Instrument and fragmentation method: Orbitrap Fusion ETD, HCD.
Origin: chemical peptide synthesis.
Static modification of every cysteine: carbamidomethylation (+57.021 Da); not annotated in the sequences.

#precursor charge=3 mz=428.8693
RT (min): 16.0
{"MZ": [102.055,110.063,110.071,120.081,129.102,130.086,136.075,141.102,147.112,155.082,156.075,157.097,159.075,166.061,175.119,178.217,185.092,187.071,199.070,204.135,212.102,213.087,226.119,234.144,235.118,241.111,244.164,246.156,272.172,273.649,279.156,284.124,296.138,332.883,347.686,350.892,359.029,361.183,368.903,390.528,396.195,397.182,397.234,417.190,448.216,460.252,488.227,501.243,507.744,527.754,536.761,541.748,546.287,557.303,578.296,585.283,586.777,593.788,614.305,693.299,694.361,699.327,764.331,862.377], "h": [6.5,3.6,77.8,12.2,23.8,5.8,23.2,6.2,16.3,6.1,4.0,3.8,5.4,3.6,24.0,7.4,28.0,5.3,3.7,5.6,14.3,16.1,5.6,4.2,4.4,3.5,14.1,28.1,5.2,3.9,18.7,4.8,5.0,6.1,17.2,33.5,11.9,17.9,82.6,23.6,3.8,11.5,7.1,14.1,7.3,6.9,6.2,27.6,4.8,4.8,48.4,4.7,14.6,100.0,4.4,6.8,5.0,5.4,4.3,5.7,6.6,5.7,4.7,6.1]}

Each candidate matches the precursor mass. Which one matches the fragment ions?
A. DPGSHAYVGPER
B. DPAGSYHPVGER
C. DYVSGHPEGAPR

B, which is DPAGSYHPVGER. A count of matched b and y ions gives 7 for A, 12 for B and 3 for C.

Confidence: 0.99
Fragment assignments: 102.06 [imm E], 110.07 [imm H], 129.10 [internal VG-CO], 136.08 [imm Y], 157.10 [internal VG], 159.08 [internal GE-CO], 175.12 [y1], 185.09 [a2], 187.07 [internal GE], 213.09 [b2], 226.12 [internal PAG], 235.12 [internal HP], 279.16 [y5++], 284.12 [b3], 347.69 [y6++], 361.18 [y3], 390.53 [y11+++], 460.25 [y4], 501.24 [y9++], 527.75 [y10-H2O++], 536.76 [y10++], 557.30 [y5], 585.28 [y11++], 694.36 [y6]